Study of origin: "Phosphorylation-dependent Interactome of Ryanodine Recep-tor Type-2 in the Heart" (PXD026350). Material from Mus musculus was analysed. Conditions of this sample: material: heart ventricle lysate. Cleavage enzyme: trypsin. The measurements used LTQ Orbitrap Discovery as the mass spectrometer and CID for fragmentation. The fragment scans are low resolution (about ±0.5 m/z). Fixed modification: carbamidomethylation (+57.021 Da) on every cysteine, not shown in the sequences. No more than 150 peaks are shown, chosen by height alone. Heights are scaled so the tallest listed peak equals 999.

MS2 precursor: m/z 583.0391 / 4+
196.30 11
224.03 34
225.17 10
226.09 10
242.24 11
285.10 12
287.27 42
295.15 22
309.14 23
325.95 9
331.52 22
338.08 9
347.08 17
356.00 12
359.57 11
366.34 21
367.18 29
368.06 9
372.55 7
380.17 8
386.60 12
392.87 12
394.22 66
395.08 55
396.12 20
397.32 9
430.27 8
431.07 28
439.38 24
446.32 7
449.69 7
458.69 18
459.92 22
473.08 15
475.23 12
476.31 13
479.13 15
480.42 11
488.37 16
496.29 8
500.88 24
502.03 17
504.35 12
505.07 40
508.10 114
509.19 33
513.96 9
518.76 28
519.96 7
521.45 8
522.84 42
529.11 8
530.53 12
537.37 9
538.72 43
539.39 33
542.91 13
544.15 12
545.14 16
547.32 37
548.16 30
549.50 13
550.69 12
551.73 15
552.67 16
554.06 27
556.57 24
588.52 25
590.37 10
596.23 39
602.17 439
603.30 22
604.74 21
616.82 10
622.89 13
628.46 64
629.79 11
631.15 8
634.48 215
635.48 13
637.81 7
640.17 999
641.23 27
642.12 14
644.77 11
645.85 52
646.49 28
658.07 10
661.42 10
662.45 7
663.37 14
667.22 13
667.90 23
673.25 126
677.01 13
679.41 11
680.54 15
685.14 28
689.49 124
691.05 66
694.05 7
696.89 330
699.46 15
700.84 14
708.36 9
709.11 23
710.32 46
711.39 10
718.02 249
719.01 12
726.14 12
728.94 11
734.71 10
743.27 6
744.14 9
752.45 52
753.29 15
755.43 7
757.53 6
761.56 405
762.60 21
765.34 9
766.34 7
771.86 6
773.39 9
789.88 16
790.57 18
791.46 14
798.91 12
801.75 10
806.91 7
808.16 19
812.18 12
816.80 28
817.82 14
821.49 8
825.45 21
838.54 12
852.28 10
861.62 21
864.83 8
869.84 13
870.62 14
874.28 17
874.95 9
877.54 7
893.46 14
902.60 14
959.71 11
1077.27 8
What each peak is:
295.15 b3-H2O
394.22 b4-H2O
508.10 y14+++ or b5-H2O
602.17 y17+++
640.17 y18+++
645.85 y11++
673.25 y19+++
689.49 y12++
696.89 y20+++
710.32 y6
711.39 y6 13C
718.02 y13++
761.56 y14++
825.45 y15++
Peptide: QLAVNGPQSGSDVTHQHPETAR (very strong)
PTMs: none
Calculated monoisotopic mass: 2328.1207 Da
Explained intensity: 55%
Bonds covered: 10 of 21
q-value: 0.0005
Neutral mass: 2328.127 Da